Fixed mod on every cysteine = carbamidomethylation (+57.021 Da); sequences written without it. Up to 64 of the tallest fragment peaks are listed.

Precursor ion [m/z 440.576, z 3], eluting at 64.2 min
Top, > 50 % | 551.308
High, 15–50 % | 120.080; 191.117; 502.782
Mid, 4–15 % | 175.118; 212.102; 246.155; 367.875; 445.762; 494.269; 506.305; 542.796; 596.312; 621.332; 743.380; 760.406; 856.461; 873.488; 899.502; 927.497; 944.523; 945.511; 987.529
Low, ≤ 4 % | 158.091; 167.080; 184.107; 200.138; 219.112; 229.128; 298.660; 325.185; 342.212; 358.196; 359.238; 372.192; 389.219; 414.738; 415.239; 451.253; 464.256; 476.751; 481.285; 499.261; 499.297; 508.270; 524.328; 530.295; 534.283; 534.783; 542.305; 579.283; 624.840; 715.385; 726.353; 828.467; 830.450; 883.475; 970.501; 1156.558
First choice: AFPNLRDFLAR, very high, 99%
Formula: C61H94N18O15
Theoretical neutral mass: 1318.7146 Da
Explained intensity: 84%
Bonds covered: 10 of 10
Neutral mass: 1318.706 Da
Order taken from the database: none
Peak assignments:
120.080 immonium F
158.091 y1-NH3
175.118 y1
184.107 internal PN-CO
191.117 a2
212.102 internal PN
219.112 b2
229.128 y2-NH3
246.155 y2
325.185 internal PNL
342.212 y3-NH3
359.238 y3
367.875 y9 3+
389.219 y6 2+
445.762 y7 2+
481.285 internal PNLR
494.269 y8-NH3 2+
499.261 internal NLRD
502.782 y8 2+
506.305 y4
542.305 y9-H2O 2+
542.796 y9-NH3 2+
551.308 y9 2+
596.312 internal PNLRD
621.332 y5
624.840 y10 2+
743.380 internal PNLRDF
760.406 y6-NH3
873.488 y7-NH3
987.529 y8-NH3

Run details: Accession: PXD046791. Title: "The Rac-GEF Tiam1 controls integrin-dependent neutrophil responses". Species of origin: Mus musculus. Sample details: material: neutrophils; treatment: fMLP; bait GST-Rac1-G15A; extract: GST-Rac1-G15A pull-down, high-pH reversed-phase fractions. The enzyme used for digestion was trypsin. Setup: Orbitrap Fusion Lumos, HCD.